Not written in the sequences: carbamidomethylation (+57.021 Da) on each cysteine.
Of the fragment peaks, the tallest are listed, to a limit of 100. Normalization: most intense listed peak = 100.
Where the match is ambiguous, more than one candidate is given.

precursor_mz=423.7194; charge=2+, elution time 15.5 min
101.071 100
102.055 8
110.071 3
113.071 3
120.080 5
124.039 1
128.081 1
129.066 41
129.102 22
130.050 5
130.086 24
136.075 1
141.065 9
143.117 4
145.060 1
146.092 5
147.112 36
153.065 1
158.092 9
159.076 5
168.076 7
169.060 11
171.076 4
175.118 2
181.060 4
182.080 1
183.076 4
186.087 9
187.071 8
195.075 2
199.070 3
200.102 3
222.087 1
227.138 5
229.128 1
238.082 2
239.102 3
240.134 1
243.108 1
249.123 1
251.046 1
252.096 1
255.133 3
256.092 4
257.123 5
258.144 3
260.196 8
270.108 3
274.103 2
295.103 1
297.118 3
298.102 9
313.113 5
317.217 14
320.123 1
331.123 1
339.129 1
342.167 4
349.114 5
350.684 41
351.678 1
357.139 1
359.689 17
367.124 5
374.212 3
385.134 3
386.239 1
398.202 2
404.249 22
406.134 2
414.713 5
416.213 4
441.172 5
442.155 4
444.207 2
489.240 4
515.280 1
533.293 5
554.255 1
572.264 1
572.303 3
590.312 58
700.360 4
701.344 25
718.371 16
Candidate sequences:
* GAQGESGLK, very high, 99%
Modified residues: none; Share of listed intensity explained: 77%; Cleavages seen: 7 of 8
Fragment assignments: 101.07 [a2]; 590.31 [y6]; 129.07 [b2]; 350.68 [y7-H2O(2+)]; 147.11 [y1]; 701.34 [y7-NH3]; 130.09 [y1-NH3]; 404.25 [y4]; 129.10 [y1-H2O]; 359.69 [y7(2+)]; 718.37 [y7]; 317.22 [y3]; 169.06 [GE-H2O internal]; 186.09 [QG internal]; 158.09 [QG-CO internal]; 187.07 [GE internal]; 102.06 [immonium E]; 260.20 [y2]; 414.71 [prec-H2O(2+)]; 257.12 [b3]; 533.29 [y5]; 159.08 [GE-CO internal]; 256.09 [GES-H2O internal]; 700.36 [y7-H2O]; 200.10 [AQ internal]; 572.30 [y6-H2O]; 258.14 [y5-H2O(2+)]; 297.12 [b4-NH3]; 274.10 [GES internal]; 331.12 [GESG internal]; 145.06 [SG internal]; 229.13 [a3]; 515.28 [y5-H2O]; 386.24 [y4-H2O]

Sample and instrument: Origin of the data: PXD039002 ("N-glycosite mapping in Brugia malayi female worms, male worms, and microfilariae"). Sample origin: Brugia malayi. Proteins were proteolysed with trypsin. Data were collected with HCD fragmentation on Q Exactive.